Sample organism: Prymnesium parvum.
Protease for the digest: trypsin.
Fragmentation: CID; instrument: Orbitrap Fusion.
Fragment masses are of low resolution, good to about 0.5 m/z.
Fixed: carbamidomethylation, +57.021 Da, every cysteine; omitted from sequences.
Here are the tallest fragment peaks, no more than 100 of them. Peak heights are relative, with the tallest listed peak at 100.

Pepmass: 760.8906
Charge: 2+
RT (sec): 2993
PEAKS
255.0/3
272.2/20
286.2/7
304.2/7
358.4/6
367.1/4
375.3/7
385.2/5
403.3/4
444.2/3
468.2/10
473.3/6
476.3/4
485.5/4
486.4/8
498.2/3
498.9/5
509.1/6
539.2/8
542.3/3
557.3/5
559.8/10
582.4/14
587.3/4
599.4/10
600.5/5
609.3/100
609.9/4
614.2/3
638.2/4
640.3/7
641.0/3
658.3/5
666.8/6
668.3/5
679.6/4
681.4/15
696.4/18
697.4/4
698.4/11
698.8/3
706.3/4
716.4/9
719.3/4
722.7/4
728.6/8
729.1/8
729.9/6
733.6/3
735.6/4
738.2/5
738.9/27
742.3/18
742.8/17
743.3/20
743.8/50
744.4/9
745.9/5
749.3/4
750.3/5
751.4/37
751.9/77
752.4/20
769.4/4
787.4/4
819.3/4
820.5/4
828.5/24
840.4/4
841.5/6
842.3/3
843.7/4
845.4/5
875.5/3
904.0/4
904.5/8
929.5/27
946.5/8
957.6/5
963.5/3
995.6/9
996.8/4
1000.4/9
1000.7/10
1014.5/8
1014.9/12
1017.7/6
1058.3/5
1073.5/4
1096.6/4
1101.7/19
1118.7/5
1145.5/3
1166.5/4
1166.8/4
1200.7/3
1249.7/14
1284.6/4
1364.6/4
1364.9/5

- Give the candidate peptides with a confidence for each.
  STDVTATFVNGRPR (confidence 0.99)

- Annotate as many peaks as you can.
  609.3 y11++, 751.9 p-H2O++, 929.5 y8-NH3, 828.5 y7-NH3, 272.2 y2, 1101.7 y10-NH3, 681.4 y6-NH3, 582.4 y5-NH3, 1249.7 b12, 698.4 y6, 559.8 y10++, 599.4 y5, 468.2 y4-NH3, 946.5 y8, 486.4 b5-H2O, 904.5 b9-H2O, 286.2 b3-H2O, 304.2 b3, 375.3 a4, 1017.7 y9, 845.4 y7, 600.5 y5 M+1, 557.3 b6-H2O, 1118.7 y10, 385.2 b4-H2O, 485.5 y4, 476.3 a5, 403.3 b4, 1200.7 y11-NH3

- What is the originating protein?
  Photosystem II reaction center Psb28 protein (AB1Y20_009557, A0AB34K109), residues 131 to 144.

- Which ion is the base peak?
  The signal at m/z 609.3 is annotated y11++: the last 11 residues (VTATFVNGRPR), charge 2+.